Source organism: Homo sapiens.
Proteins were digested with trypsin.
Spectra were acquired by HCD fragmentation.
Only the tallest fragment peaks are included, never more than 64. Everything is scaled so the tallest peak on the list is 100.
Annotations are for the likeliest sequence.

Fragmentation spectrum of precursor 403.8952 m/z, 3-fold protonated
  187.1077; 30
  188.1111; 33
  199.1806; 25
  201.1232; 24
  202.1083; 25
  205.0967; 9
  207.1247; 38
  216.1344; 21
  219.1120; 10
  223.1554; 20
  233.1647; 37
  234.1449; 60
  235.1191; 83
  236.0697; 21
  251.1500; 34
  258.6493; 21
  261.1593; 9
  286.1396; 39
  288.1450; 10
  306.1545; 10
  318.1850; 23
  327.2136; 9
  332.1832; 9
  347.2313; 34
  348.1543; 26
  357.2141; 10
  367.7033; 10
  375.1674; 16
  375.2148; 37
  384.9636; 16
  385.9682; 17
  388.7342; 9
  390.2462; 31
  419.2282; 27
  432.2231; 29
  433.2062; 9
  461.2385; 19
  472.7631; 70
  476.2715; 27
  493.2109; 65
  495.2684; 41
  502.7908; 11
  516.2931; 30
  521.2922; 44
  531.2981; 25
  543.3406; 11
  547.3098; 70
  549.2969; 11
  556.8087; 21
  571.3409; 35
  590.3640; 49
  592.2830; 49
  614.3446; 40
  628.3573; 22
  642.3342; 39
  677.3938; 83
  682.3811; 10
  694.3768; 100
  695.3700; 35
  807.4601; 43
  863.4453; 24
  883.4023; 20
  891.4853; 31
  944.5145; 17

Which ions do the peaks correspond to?
202.1083 → b4 2+
216.1344 → y2-H2O
234.1449 → y2
258.6493 → b5 2+
306.1545 → int(APH)
332.1832 → b6 2+
347.2313 → y3
348.1543 → int(FAQ(deam))
367.7033 → b7 2+
432.2231 → b8 2+
461.2385 → int(LFAQ(deam))
472.7631 → y8 2+
476.2715 → y4
495.2684 → int(PHLF)
516.2931 → b5
521.2922 → y9 2+
547.3098 → y5
556.8087 → y10 2+
694.3768 → y6
807.4601 → y7
863.4453 → b8
944.5145 → y8

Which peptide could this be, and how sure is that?
PAPHLFAQ(deam)LSK, 99%

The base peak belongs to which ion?
You are looking at y6 at m/z 694.3768, which corresponds to the last 6 residues (FAQLSK), charge 1+.

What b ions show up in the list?
b4, b5, b6, b7 and b8.

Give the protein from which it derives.
CCR4-NOT transcription complex subunit 1 (CNOT1, A5YKK6), residues 107 to 117.

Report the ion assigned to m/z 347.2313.
That peak, m/z 347.2313, is y3: the last 3 residues (LSK), charge 1+.